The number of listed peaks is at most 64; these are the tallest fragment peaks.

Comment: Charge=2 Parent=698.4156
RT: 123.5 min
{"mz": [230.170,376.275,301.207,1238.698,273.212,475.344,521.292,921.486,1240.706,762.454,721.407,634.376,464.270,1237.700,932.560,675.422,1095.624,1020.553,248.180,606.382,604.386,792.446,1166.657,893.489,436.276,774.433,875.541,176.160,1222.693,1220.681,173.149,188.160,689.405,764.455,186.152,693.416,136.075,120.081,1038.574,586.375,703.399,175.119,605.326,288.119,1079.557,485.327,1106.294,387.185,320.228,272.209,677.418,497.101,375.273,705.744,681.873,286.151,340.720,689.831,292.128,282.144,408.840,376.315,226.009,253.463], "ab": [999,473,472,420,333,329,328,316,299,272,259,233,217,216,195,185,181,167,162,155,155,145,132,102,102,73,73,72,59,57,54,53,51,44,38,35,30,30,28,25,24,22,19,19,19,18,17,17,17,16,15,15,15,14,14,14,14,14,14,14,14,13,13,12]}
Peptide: [TMT6plex]-AYSVAAEVK[TMT6plex]
Probability: 75%
Not ruled out: -
Observed mass: 1394.817 Da
Annotation: imm Y at 136.075; whole tag at 230.170; a1 at 273.212; b1 at 301.207; y1 at 376.275; a2 at 436.276; b2 at 464.270; y2 at 475.344; y3-H2O at 586.375; y3 at 604.386; y4 at 675.422; precursor-H2O^2+ at 689.405; a5 at 693.416; b5-H2O at 703.399; b5 at 721.407; b6-H2O at 774.433; b6 at 792.446; a7 at 893.489; b7 at 921.486; y7 at 932.560; b8 at 1020.553; y8 at 1095.624

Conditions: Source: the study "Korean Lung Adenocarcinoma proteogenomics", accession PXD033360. The sample comes from Homo sapiens. Conditions of this sample: material: lung tissue; clinical group: never-smoker lung adenocarcinoma without EGFR or ALK alteration; extract: tryptic peptides, high-pH reversed-phase fraction, global proteome; fraction: 2. Digested with trypsin. Note that the data were acquired on Q Exactive with HCD fragmentation.